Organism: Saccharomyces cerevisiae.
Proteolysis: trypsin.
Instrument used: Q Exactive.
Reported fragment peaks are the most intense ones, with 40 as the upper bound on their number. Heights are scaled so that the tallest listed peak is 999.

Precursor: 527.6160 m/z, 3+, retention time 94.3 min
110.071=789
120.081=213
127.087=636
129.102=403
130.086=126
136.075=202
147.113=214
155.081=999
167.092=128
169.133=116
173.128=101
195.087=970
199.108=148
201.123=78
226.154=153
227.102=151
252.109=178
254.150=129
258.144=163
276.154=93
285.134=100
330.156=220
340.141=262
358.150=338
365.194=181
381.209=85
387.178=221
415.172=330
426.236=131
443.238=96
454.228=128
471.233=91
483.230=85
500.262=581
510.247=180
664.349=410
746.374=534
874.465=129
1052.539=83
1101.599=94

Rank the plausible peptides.
GPVPENLKPLMEEK (very strong, 99%)

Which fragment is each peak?
b2+: 155.081
a2+: 127.087
y6+: 746.374
y11++: 664.349
y1-H2O+: 129.102
y1+: 147.113
y2-H2O+: 258.144
a3+: 226.154
y7+: 874.465
b3+: 254.150
int(PENL): 454.228
y1-NH3+: 130.086
y11+++: 443.238
y9+: 1101.599
y2+: 276.154